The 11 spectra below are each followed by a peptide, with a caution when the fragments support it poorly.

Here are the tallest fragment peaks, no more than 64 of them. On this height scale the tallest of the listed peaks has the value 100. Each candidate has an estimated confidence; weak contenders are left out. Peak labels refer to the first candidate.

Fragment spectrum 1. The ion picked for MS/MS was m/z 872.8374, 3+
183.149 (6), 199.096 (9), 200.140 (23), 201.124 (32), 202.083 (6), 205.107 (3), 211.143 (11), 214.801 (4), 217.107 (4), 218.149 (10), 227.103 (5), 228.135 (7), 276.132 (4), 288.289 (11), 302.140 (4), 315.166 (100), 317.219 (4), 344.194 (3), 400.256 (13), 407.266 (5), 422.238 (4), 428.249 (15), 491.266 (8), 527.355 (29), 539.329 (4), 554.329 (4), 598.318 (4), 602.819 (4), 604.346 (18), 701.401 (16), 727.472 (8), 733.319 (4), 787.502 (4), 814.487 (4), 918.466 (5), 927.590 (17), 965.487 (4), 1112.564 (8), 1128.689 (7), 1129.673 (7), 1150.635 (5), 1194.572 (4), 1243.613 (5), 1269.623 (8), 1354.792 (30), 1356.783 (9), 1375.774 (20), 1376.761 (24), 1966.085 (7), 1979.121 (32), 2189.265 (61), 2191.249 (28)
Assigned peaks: y2 +AK = 218.149; y3 +V = 317.219; y5 +PL = 527.355; y7 +SL = 727.472; y9 +SL = 927.590; y13 = 1375.774; y18 = 1979.121; y20 +PL = 2189.265; b2 +SI = 201.124; b3 +N = 315.166; b4 +I = 428.249; y2-H2O = 200.140; a4 = 400.256; int(IP-CO) = 183.149; int(IP) = 211.143; int(IN) = 228.135; int(PVF) = 344.194; int(PLPV) = 407.266; int(PVFF) = 491.266; int(PVFFI) = 604.346; int(PLPVFF) = 701.401
Sequence: SINIPLPVFFIPESLSLSLPLVAK, carrying a sodium ion in place of a proton (+21.982 Da) at an undetermined site
Posterior probability: 40%
Could also be: another sequence or form, probability 60%
Neutral mass: 2615.490 Da

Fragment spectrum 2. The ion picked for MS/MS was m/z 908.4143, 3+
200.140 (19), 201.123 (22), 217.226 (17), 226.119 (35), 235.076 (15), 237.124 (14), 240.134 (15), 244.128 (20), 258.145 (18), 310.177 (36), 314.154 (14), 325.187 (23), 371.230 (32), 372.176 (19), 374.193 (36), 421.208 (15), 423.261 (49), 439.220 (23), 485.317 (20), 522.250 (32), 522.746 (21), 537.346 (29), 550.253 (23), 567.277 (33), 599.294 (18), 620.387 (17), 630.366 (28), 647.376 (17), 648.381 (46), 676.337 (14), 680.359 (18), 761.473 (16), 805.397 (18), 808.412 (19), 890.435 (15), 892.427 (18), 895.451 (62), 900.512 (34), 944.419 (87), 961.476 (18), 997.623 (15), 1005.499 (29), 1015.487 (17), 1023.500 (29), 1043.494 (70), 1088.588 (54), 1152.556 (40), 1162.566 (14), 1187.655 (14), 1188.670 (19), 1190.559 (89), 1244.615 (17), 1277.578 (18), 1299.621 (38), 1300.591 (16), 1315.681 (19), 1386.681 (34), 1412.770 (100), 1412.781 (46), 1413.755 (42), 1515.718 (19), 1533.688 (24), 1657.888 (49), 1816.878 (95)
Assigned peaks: y2 +YK = 310.177; y3 +E = 439.220; y4 +Q = 567.277; y5 +I = 680.359; y6 +Q = 808.412; y7 +S = 895.451; y8 +Q = 1023.500; y9 +E = 1152.556; y10 +F = 1299.621; y12 +SM(ox) = 1533.688; b6 = 599.294; b8^2+ +GS = 372.176; b10 +SN = 944.419; b11 +V = 1043.494; b11^2+ = 522.250; b12 +F = 1190.559; b13 +S = 1277.578; y3-H2O = 421.208; y4-NH3 = 550.253; y8-H2O = 1005.499; a11 = 1015.487; a12 = 1162.566
Sequence: RAAGGE(cam)GSSNVFSM(ox)FEQSQIQEYK
Posterior probability: 45%
Could also be: (cam)-RAAGGEGSSNVFSM(ox)FEQSQIQEYK, probability 5%; another sequence or form, probability 50%
The doubt is over which residue is modified.
Neutral mass: 2722.221 Da

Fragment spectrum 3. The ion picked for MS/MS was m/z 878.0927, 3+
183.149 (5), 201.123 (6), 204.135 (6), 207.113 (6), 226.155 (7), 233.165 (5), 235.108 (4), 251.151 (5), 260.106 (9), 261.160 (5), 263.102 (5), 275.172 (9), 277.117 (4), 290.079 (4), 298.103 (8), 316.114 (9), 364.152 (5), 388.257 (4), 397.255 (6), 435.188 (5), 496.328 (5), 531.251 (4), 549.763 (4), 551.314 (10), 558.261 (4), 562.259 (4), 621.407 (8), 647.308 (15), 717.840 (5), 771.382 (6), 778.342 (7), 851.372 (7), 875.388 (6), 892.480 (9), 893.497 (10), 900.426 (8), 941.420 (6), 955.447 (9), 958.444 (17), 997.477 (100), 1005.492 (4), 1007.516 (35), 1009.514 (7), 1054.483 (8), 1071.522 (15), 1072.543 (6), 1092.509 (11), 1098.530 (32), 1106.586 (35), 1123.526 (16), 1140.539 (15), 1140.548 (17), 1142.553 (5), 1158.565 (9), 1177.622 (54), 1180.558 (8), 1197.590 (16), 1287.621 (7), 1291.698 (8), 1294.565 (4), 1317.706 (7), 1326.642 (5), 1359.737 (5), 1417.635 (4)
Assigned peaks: y3 +HLK = 397.255; y4 +V = 496.328; y6 +C(cam)D = 771.382; y7 +E = 900.426; y8 +P = 997.477; y9 +T = 1098.530; y9^2+ = 549.763; y10 +V = 1197.590; y11 +E = 1326.642; b8 = 958.444; b9 +L = 1071.522; b10 +S = 1158.565; b12^2+ +FE = 717.840; y10-NH3 = 1180.558; b7-NH3 = 778.342; b8-NH3 = 941.420; b9-NH3 = 1054.483; b10-H2O = 1140.548; b11-H2O = 1287.621; b12-NH3 = 1417.635; int(LS) = 201.123; int(SF-CO) = 207.113; int(SF) = 235.108; int(HL) = 251.151; int(FE) = 277.117; int(EC(cam)) = 290.079; int(SFE) = 364.152
Sequence: QGPHFVEYLSFEVTPEC(cam)DVHLK picked at isotope +1
Posterior probability: 99%
Mods: carbamidomethylation on C17; Molecular formula: C120H175N29O36S; Calculated mass: 2630.2475 Da; Neutral mass: 2631.256 Da (M+1 peak)

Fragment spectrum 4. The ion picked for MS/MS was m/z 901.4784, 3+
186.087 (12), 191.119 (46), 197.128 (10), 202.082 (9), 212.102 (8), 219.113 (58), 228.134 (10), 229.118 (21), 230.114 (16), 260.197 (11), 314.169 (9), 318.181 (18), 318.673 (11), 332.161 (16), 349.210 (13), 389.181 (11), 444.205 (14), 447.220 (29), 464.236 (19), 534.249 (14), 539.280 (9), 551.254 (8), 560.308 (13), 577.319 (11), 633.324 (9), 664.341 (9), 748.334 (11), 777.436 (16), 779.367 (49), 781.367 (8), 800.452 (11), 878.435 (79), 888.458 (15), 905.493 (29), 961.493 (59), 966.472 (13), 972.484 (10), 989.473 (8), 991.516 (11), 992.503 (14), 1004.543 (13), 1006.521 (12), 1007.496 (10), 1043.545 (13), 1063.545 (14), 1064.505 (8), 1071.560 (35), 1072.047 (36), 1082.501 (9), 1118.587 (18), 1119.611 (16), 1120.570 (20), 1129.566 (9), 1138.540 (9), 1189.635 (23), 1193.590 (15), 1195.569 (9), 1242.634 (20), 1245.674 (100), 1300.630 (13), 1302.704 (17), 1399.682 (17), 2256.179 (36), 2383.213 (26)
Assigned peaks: y3 +TTK = 349.210; y4 +D = 464.236; y5 +L = 577.319; y7 +SL = 777.436; y8 +Q = 905.493; y9 +V = 1004.543; y10 +N = 1118.587; y11 +A = 1189.635; y12 +L = 1302.704; y21^2+ = 1071.560; b2 +AF = 219.113; b3 +V = 318.181; b4 +E = 447.220; b5 +L = 560.308; b13 = 1300.630; b14 +V = 1399.682; b20^2+ = 1006.521; b22^2+ +LL = 1119.611; y8-NH3 = 888.458; b11-H2O = 1138.540; a2 = 191.119
Sequence: AFVELGSDLSHSGVLANVQSLLDTTK picked at isotope +1
Posterior probability: 98%
Mods: none; Molecular formula: C118H193N31O41; Calculated mass: 2700.3970 Da; Neutral mass: 2701.413 Da (M+1 peak)

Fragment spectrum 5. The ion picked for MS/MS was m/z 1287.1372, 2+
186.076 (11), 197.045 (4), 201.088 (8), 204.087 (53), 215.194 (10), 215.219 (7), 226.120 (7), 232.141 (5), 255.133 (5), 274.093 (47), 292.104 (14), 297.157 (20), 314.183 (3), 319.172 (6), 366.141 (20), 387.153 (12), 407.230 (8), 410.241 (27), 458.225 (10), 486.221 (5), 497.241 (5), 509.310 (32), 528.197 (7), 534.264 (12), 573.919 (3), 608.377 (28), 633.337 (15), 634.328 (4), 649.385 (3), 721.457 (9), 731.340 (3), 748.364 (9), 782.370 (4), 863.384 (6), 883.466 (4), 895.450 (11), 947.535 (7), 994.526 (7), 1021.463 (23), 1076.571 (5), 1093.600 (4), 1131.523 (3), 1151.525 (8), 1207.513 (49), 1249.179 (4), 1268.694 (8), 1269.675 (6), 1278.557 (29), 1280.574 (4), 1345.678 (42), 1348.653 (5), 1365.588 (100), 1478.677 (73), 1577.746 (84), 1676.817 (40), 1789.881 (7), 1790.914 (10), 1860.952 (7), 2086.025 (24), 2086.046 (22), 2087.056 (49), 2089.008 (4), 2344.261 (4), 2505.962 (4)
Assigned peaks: y2 +GR = 232.141; y3 +S = 319.172; y5 +SQ = 534.264; y6 +V = 633.337; y7 +D = 748.364; y8 +D = 863.384; y10 +SA = 1021.463; y12 +GE = 1207.513; y13 +A = 1278.557; y14 +S = 1365.588; y15 +I = 1478.677; y16 +V = 1577.746; y17 +V = 1676.817; y18 +L = 1789.881; y19 +A = 1860.952; y21 +PQ = 2086.046; b2 +AE = 201.088; b4 +EG = 387.153; b5 +V = 486.221; b8 +PQA = 782.370; b9 +L = 895.450; b10 +V = 994.526; b11 +V = 1093.600; y7-NH3 = 731.340; b11-NH3 = 1076.571; a5 = 458.225; int(PQ) = 226.120; int(PQA) = 297.157; int(PQAL) = 410.241; int(PQALV) = 509.310; int(PQALVV) = 608.377; y21 iso1 = 2087.056
Sequence: AEEGVPQALVVISAGESADDVSQSGR picked at isotope +2
Posterior probability: 99%
Mods: none; Molecular formula: C106H175N31O43; Calculated mass: 2570.2460 Da; Neutral mass: 2572.260 Da (M+2 peak)

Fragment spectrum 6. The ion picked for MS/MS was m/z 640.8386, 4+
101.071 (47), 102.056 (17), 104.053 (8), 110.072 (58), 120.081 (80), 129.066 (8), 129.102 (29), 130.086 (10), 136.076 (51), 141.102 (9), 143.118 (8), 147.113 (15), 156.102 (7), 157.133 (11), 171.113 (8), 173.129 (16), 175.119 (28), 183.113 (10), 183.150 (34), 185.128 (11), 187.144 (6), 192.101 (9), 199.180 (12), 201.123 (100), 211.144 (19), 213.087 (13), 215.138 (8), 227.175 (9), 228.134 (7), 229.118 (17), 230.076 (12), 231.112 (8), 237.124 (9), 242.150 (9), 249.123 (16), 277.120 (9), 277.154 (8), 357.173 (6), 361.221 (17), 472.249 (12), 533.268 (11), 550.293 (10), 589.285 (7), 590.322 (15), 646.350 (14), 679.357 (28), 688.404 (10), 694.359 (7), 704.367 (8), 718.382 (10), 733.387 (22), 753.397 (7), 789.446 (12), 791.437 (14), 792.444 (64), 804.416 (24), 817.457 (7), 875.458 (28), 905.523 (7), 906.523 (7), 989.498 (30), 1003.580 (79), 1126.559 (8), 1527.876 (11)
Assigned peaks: y1 +R = 175.119; y3 +VS = 361.221; y5 +GD = 533.268; y6 +L = 646.350; y7 +S = 733.387; y8 +A = 804.416; y9 +A = 875.458; y10 +N = 989.498; y11 +H = 1126.559; b2 +DI = 229.118; b3 +Q = 357.173; a2 = 201.123; imm Q = 101.071; imm H = 110.072; imm F = 120.081
Sequence: DIQPDIQHLLLFHNAASLGDVSR picked at isotope +1
Posterior probability: 98%
Mods: none; Molecular formula: C113H179N33O35; Calculated mass: 2558.3241 Da; Neutral mass: 2559.325 Da (M+1 peak)

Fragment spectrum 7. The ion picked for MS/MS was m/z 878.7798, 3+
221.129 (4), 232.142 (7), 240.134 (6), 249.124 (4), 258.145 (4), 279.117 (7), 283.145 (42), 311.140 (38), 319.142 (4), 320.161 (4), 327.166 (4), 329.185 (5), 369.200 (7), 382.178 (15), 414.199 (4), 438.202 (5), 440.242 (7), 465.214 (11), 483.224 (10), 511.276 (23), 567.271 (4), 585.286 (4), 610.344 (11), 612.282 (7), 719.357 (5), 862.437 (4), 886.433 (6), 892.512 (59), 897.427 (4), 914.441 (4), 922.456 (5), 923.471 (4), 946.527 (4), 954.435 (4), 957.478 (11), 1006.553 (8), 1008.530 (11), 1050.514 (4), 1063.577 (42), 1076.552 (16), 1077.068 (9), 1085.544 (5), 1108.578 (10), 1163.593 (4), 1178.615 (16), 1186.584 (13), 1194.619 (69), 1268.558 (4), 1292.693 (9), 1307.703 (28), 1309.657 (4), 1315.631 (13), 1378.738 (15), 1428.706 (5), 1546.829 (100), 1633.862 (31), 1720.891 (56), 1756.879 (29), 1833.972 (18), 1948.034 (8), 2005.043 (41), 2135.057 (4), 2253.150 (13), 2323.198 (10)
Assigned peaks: y2 +GR = 232.142; y3 +H = 369.200; y4 +A = 440.242; y5 +A = 511.276; y6 +V = 610.344; y8 +PK(cam) = 892.512; y9 +N = 1006.553; y10 +G = 1063.577; y11 +M = 1194.619; y12 +I = 1307.703; y13 +A = 1378.738; y15 +PA = 1546.829; y16 +S = 1633.862; y17 +S = 1720.891; y18 +L = 1833.972; y19 +N = 1948.034; y20 +G = 2005.043; y21^2+ +F = 1076.552; y22 +T = 2253.150; b2 +YF = 311.140; b3 +A = 382.178; b4 +T = 483.224; b8 = 914.441; b4-H2O = 465.214; b5-H2O = 612.282; a2 = 283.145; int(TF-CO) = 221.129; int(PAA) = 240.134; int(TF) = 249.124; int(FGN) = 319.142; int(FAT) = 320.161; int(SPAA) = 327.166
Sequence: YFATFGNLSSPAAIMGNPK(cam)VAAHGR
Posterior probability: 75%
Could also be: another sequence or form, probability 25%
Neutral mass: 2633.318 Da

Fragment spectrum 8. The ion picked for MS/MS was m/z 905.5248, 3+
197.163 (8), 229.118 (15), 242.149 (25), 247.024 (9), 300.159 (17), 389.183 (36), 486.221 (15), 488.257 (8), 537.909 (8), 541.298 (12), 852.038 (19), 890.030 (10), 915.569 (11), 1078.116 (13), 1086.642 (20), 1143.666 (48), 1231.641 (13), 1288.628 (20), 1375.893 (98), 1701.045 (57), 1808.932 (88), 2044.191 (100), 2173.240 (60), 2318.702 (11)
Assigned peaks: y11 = 1375.893; y14 +PLD = 1701.045; y17 +SQQ = 2044.191; y18^2+ +Q = 1086.642; b3 +ADL = 300.159; b5 +QL = 541.298; y18-NH3^2+ = 1078.116; int(DL) = 229.118; int(LQ) = 242.149
Sequence: ADLQLQSQQPLDWRPLLLVIPLR picked at isotope +2
Posterior probability: 55%
Could also be: another sequence or form, probability 45%
Neutral mass: 2713.553 Da (M+2 peak)

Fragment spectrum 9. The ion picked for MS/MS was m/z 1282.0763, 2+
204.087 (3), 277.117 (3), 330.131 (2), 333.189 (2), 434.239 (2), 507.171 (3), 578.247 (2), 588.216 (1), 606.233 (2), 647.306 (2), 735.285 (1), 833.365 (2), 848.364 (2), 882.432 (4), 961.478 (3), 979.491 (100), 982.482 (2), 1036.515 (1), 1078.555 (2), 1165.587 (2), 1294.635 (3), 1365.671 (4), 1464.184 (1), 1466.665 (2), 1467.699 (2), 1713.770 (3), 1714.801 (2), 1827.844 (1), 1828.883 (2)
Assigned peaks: y2 +WK = 333.189; y3 +T = 434.239; y7 = 882.432; y8 +P = 979.491; y9 +V = 1078.555; y10 +S = 1165.587; y11 +E = 1294.635; y12 +A = 1365.671; y15 +SC(cam)T = 1713.770; b2 +FE = 277.117; b4 +DD = 507.171; b5 +V = 606.233; b6 +E = 735.285; b7 +L = 848.364; y8-H2O = 961.478; a5 = 578.247; int(DDV) = 330.131; int(PPSTYT) = 647.306
Sequence: FEDDVELSC(cam)TAESVPPSTYTWK picked at isotope +2
Posterior probability: 99%
Mods: carbamidomethylation on C9; Molecular formula: C113H165N25O41S; Calculated mass: 2560.1316 Da; Neutral mass: 2562.138 Da (M+2 peak)

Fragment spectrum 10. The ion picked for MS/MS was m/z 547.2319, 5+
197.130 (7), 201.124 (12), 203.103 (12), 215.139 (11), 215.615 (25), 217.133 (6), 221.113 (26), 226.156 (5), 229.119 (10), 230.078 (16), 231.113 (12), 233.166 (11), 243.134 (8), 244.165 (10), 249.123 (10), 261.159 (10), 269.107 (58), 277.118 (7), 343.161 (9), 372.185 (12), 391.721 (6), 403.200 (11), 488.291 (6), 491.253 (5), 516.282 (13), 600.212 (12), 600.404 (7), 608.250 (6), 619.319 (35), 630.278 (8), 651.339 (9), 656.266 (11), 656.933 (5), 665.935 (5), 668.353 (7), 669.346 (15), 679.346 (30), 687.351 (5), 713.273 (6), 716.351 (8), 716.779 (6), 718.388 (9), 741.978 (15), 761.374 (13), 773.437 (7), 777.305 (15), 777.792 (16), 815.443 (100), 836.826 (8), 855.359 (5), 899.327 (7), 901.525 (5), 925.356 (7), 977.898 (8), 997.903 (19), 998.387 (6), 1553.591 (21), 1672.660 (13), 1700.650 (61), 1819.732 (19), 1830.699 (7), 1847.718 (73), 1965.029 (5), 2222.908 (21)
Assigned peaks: b2 +MH = 269.107; b5 +SED = 600.212; b8 +SPD = 899.327; b12^2+ = 713.273; b13 +Q = 1553.591; b13^2+ = 777.305; b14 +F = 1700.650; b15 +F = 1847.718; b16^2+ +F = 997.903; b18 +LD = 2222.908; y5-NH3 = 608.250; b15-NH3 = 1830.699; a14 = 1672.660; a15 = 1819.732; int(LDN) = 343.161
Sequence: MHSEDSPDHHDHQFFFLDNMVF
Posterior probability: 90%
Mods: none; Molecular formula: C122H162N32O37S2; Calculated mass: 2731.1220 Da; Mass error: +0.4 ppm; Neutral mass: 2731.123 Da

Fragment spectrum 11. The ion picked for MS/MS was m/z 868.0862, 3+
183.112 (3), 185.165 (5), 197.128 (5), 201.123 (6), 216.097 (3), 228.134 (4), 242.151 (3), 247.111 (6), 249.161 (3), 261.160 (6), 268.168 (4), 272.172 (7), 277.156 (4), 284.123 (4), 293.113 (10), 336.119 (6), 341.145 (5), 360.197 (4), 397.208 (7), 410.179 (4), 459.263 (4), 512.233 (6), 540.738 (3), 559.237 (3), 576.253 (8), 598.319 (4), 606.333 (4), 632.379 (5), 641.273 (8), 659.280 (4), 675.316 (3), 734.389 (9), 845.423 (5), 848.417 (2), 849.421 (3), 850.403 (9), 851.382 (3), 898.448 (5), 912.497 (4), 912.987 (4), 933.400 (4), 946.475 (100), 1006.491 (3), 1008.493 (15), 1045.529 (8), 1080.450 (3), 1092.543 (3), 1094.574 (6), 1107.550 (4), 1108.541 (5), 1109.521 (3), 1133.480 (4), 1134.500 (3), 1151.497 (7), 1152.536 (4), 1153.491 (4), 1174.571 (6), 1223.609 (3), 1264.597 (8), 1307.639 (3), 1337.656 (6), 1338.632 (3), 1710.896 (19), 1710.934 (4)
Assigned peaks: y3 +GQR = 360.197; y4 +V = 459.263; y5 +F = 606.333; y6 +Q = 734.389; y7 +D = 849.421; y8 +P = 946.475; y9 +V = 1045.529; y10 +E = 1174.571; y11 +Y = 1337.656; b9 = 933.400; b10 +F = 1080.450; b11 +A = 1151.497; b12 +I = 1264.597; y19-NH3^2+ = 1092.543; b11-H2O = 1133.480; b11-NH3 = 1134.500; int(VP) = 197.128; int(NT) = 216.097; int(YE) = 293.113; int(PDQ) = 341.145
Sequence: VGEDM(ox)NTIGFAIYEVPDQFVGQR picked at isotope +1
Posterior probability: 99%
Mods: oxidation on M5; Molecular formula: C115H173N29O38S; Calculated mass: 2600.2217 Da; Neutral mass: 2601.237 Da (M+1 peak)

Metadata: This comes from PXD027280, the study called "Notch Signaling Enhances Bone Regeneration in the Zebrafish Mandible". Organism(s): Danio rerio. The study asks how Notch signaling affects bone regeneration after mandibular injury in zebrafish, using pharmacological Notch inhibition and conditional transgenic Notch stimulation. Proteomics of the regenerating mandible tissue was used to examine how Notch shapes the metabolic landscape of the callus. The protease used was trypsin. Spectra were acquired on Q Exactive HF. Where isotope peaks gave a fragment's charge, it was converted to its singly charged m/z.